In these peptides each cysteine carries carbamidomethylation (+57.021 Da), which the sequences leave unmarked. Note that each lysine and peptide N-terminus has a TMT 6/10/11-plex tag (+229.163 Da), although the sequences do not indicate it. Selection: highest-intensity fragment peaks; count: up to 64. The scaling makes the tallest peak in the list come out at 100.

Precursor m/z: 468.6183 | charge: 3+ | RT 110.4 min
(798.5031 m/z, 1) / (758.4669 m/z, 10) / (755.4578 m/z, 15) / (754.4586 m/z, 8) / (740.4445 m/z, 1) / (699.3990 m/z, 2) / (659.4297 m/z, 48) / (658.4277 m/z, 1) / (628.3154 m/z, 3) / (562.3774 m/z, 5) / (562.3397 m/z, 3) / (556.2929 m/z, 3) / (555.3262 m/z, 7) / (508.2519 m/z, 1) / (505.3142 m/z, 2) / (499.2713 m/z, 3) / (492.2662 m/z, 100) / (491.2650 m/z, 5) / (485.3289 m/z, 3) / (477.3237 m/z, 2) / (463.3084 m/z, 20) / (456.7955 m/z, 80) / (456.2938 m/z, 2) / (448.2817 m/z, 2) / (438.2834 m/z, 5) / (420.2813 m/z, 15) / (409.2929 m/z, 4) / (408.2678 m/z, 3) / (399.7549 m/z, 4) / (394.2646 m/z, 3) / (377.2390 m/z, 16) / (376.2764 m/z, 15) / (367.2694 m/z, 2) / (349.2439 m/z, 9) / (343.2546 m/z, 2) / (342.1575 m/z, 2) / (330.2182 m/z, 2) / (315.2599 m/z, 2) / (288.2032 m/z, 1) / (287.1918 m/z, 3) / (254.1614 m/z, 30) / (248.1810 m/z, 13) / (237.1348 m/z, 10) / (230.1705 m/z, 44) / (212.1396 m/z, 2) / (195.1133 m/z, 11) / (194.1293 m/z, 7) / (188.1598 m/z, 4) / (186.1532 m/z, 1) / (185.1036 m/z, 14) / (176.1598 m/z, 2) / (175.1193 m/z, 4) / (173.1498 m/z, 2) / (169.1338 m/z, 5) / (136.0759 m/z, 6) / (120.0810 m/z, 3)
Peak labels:
* 376.2764 = y1 +K
* 463.3084 = y2 +S
* 562.3774 = y3 +V
* 659.4297 = y4 +P
* 330.2182 = y4^2
* 408.2678 = y5^2 +R
* 456.7955 = y6^2 +P
* 377.2390 = b1 +F
* 492.2662 = b2 +D
* 798.5031 = y5-NH3
* 399.7549 = y5-NH3^2
* 448.2817 = y6-NH3^2
* 349.2439 = a1
* 254.1614 = PR internal
* 120.0810 = imm F
* 230.1705 = tag ion
Putative peptide: FDPRPVSK
P(correct): 99%
Precursor error: -0.5 ppm; Intensity explained: 67%; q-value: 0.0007; Protein: Transport and Golgi organization protein 2 homolog (TANGO2, Q6ICL3); Position in protein: 8-15; Organism: Homo sapiens; Measured neutral mass: 1402.833 Da; Residues the ladder does not order: none

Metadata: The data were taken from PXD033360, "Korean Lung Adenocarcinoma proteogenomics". The analysed material came from Homo sapiens. Recorded for this sample: material: lung tissue; clinical group: never-smoker lung adenocarcinoma without EGFR or ALK alteration; extract: tryptic peptides, high-pH reversed-phase fraction, global proteome; fraction: 16. The protease here was trypsin. The measurements used Q Exactive as the mass spectrometer and HCD for fragmentation.